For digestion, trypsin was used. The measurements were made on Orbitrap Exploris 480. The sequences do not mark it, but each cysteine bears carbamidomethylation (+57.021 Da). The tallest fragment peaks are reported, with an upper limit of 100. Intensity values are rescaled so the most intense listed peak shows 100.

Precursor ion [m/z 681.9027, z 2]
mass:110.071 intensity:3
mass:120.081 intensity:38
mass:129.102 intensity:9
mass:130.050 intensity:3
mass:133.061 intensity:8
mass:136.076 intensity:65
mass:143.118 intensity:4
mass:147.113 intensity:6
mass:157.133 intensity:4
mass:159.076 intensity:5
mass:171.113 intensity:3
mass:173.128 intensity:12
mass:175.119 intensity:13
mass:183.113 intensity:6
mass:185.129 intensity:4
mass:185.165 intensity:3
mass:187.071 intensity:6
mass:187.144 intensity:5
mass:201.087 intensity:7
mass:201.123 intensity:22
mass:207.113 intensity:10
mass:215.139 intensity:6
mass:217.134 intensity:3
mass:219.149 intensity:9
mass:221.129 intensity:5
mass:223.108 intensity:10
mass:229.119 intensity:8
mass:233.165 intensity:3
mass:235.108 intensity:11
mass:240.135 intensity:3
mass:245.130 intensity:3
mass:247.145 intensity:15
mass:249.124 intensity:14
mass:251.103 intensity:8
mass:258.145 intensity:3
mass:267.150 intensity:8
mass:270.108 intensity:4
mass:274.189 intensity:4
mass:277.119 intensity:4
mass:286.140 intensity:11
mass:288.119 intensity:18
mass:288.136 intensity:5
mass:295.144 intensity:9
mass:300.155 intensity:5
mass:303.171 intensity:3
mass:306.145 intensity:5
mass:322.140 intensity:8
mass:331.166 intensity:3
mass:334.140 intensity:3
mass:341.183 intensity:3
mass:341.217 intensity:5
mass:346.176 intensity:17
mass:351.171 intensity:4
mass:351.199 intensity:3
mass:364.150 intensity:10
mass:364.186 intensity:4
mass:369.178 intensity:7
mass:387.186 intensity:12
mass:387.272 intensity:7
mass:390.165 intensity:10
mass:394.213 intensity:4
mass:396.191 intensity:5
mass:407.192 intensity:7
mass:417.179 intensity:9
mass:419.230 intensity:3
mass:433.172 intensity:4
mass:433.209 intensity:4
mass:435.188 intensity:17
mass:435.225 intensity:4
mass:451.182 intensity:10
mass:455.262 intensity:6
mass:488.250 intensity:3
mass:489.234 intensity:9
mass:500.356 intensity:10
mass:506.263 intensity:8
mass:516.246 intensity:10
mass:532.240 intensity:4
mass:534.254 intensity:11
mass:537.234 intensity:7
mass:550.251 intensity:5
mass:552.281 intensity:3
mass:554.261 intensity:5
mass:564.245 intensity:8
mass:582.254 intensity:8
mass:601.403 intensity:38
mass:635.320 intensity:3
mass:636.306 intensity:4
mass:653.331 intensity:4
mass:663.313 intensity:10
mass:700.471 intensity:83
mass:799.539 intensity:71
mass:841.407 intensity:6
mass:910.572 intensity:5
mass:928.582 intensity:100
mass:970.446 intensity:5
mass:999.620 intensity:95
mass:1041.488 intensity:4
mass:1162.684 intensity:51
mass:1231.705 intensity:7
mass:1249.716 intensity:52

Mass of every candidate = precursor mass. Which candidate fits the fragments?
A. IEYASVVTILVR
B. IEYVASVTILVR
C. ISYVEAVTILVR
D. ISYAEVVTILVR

ISYAEVVTILVR, candidate D.

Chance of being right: 99%
What each peak is: 175.119 -> y(1), 274.189 -> y(2), 387.272 -> y(3), 500.356 -> y(4), 601.403 -> y(5), 700.471 -> y(6), 799.539 -> y(7), 928.582 -> y(8), 999.620 -> y(9), 1162.684 -> y(10), 1249.716 -> y(11), 201.123 -> b(2), 364.186 -> b(3), 435.225 -> b(4), 910.572 -> y(8)-H2O, 1231.705 -> y(11)-H2O, 183.113 -> b(2)-H2O, 346.176 -> b(3)-H2O, 173.128 -> a(2), 187.144 -> internal-TI-CO, 201.087 -> internal-AE, 207.113 -> internal-YA-CO, 215.139 -> internal-TI, 223.108 -> internal-SY-CO, 229.119 -> internal-EV, 235.108 -> internal-YA, 251.103 -> internal-SY, 300.155 -> internal-AEV, 322.140 -> internal-SYA, 364.150 -> internal-YAE, 451.182 -> internal-SYAE, 136.076 -> imm. Y